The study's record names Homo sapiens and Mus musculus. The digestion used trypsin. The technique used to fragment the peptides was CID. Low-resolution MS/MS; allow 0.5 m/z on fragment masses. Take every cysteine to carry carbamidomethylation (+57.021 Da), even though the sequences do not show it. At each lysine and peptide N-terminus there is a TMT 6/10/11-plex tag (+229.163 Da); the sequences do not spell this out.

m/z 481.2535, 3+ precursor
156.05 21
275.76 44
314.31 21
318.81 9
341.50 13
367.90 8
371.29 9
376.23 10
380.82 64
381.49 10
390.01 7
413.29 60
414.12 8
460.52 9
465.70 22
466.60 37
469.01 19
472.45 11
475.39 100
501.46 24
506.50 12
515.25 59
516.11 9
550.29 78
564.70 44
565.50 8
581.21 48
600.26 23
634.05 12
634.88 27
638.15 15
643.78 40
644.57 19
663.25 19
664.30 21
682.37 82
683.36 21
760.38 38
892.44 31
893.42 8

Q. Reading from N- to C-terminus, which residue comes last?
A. Histidine, H.

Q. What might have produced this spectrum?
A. MGYTPLHVASH (confidence 0.99)

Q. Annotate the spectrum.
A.
156.05 → y1+
314.31 → y3+
413.29 → y4+
550.29 → y5+
275.76 → y5++
663.25 → y6+
760.38 → y7+
380.82 → y7++
581.21 → b3+
682.37 → b4+
892.44 → b6+
515.25 → b7++
564.70 → b8++
600.26 → b9++
643.78 → b10++
664.30 → b4-H2O+
506.50 → b7-H2O++
634.88 → b10-H2O++
475.39 → p-H2O+++
414.12 → y4+ isotope
683.36 → b4+ isotope
893.42 → b6+ isotope

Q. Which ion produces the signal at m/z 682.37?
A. mz=682.37; ion=b4+; description=the first 4 residues (MGYT), charge 1+

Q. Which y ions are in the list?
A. y1, y3, y4, y5, y6 and y7.

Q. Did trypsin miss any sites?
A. No missed sites.